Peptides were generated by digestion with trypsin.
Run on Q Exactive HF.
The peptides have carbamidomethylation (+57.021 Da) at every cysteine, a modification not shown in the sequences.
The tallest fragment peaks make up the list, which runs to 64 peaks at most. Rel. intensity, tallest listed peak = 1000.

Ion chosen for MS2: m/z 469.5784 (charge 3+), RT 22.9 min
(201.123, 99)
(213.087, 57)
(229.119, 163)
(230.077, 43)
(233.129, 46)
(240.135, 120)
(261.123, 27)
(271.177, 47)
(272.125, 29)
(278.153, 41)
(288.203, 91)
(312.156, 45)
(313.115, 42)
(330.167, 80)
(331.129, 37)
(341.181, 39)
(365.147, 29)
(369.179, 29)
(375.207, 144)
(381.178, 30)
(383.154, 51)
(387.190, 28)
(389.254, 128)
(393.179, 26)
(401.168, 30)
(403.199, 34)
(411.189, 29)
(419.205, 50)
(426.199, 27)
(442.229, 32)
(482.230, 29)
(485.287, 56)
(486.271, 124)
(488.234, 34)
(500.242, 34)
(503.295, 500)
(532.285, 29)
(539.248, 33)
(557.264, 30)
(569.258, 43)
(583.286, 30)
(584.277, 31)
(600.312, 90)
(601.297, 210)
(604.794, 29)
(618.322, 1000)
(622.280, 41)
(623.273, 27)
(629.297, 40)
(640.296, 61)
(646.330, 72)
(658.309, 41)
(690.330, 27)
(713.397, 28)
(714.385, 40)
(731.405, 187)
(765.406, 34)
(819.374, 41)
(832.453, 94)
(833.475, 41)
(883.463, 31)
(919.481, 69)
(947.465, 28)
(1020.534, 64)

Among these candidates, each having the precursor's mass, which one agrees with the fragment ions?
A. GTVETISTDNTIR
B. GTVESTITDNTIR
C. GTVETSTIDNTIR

C.

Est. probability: 99%
Annotated peaks: 288.203 y2; 389.254 y3; 503.295 y4; 618.322 y5; 731.405 y6; 832.453 y7; 919.481 y8; 1020.534 y9; 387.190 b4; 488.234 b5; 271.177 y2-NH3; 485.287 y4-H2O; 486.271 y4-NH3; 600.312 y5-H2O; 601.297 y5-NH3; 713.397 y6-H2O; 714.385 y6-NH3; 240.135 b3-H2O; 369.179 b4-H2O; 658.309 b7-H2O; 201.123 internal TV; 229.119 internal VE; 230.077 internal DN; 312.156 internal TVE-H2O; 330.167 internal TVE